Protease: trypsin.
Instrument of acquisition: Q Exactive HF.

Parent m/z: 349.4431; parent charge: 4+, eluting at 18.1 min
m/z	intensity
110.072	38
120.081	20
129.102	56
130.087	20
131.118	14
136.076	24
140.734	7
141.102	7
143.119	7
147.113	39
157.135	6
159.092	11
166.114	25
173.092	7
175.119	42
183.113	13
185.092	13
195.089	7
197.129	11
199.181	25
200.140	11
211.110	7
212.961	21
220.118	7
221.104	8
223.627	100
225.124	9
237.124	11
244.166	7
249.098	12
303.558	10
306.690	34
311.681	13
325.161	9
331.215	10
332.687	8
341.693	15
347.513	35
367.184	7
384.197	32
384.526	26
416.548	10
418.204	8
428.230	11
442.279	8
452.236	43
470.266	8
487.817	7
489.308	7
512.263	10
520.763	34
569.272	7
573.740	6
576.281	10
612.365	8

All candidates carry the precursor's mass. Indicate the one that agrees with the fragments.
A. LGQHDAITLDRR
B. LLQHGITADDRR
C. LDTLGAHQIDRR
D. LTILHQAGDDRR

Option B. Totals of matched b and y ions: 4 for A, 7 for B, 4 for C and 4 for D.

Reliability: 0.98
Fragment assignments:
mz,ion
175.119,y1
166.114,y2^2
223.627,y3^2
367.184,y6^2
452.236,y8^2
520.763,y9^2
347.513,y9^3
576.281,y10-NH3^2
199.181,a2
110.072,imm. H